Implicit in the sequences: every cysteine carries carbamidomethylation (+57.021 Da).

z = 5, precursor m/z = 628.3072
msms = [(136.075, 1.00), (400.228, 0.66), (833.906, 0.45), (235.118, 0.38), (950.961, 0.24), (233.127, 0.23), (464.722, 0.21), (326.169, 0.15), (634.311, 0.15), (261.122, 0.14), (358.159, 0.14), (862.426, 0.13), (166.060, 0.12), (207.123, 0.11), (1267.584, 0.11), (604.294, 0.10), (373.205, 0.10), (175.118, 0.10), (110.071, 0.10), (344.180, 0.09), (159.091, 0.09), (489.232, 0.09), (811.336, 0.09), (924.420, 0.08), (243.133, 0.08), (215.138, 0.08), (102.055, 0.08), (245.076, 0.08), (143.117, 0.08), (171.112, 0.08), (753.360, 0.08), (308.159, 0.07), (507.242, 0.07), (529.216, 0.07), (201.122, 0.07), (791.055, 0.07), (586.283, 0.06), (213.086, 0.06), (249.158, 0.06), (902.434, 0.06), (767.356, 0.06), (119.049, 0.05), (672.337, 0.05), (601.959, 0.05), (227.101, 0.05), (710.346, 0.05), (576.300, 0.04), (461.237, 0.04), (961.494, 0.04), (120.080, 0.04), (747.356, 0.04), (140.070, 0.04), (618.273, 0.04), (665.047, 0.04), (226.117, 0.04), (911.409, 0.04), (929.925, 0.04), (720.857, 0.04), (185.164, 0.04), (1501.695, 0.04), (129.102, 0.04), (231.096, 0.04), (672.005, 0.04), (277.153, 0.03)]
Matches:
1. ETIYPYLEDIPHPEVNWIPCRDPQR, probability 99%
Modifications: only the fixed ones
Error: -2.6 ppm
Intensity explained: 83%
Observed mass: 3136.500 Da
Marked peaks: 102.06 = a1, 110.07 = imm. H, 136.08 = imm. Y, 159.09 = imm. W, 175.12 = y1, 207.12 = int. PH-CO, 213.09 = b2-H2O, 215.14 = int. TI, 226.12 = int. PQ, 227.10 = int. PE, 231.10 = b2, 233.13 = int. YP-CO, 235.12 = int. PH, 243.13 = int. LE, 245.08 = int. ED, 249.16 = int. IY-CO, 261.12 = int. YP, 277.15 = int. IY, 326.17 = b3-H2O, 344.18 = b3, 358.16 = int. LED, 400.23 = y3, 464.72 = y7 2+, 489.23 = b4-H2O, 507.24 = b4, 529.22 = int. PCRD, 576.30 = a5, 586.28 = b5-H2O, 601.96 = y14 3+, 604.29 = b5, 618.27 = int. PYLED, 634.31 = y15 3+, 672.01 = y16 3+, 672.34 = y16 3+ isotope, 710.35 = y17 3+, 720.86 = y11 2+, 753.36 = y18 3+, 767.36 = b6, 791.06 = y19 3+, 833.91 = y13 2+, 862.43 = b7-H2O, 902.43 = y14 2+, 911.41 = y7-NH3, 950.96 = y15 2+

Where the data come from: The sample was prepared from Equus caballus. The study compares the protein composition and the site-specific N-glycosylation of four commercial pregnant mare serum gonadotropin (equine chorionic gonadotropin) products by proteomics. Each product is one run, analysed for protein identification and glycopeptides. The sample: material: pregnant mare serum gonadotropin product; product: company B. The proteins were cleaved with trypsin. Mass spectrometer: Q Exactive.